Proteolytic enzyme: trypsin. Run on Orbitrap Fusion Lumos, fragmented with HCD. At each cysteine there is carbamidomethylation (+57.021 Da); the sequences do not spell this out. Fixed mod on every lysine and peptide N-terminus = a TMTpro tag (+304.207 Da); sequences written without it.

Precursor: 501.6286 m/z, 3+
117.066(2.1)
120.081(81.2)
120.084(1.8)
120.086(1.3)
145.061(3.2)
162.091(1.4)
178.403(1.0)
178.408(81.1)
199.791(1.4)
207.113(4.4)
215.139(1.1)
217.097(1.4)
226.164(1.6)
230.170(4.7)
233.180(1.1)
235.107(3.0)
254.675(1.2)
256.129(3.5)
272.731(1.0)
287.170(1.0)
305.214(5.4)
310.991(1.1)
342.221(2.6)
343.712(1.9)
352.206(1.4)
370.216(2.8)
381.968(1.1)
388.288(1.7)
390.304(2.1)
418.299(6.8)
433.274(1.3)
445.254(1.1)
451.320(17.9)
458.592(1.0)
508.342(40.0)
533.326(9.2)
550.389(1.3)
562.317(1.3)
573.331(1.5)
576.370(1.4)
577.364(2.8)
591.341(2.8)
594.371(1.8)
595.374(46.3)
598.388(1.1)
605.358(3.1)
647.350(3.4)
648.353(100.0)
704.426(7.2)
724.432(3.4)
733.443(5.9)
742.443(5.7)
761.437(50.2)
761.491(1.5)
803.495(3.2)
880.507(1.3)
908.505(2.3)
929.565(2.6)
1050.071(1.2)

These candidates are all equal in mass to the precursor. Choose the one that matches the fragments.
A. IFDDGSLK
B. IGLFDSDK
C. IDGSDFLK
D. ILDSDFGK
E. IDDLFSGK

E
Matches (b and y ions) = 3 for A, 3 for B, 4 for C, 6 for D and 11 for E.

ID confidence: 0.99
Matched peaks: internal SG-CO 117.066 | imm F 120.081 | internal SG 145.061 | internal FS-CO 207.113 | internal FS-H2O 217.097 | y1²⁺ 226.164 | internal FS 235.107 | y2²⁺ 254.675 | intact tag 305.214 | a1 390.304 | b1 418.299 | y1 451.320 | y2 508.342 | b2 533.326 | y3-H2O 577.364 | y3 595.374 | b3 648.353 | y4-H2O 724.432 | a4 733.443 | y4 742.443 | b4 761.437 | a5 880.507 | b5 908.505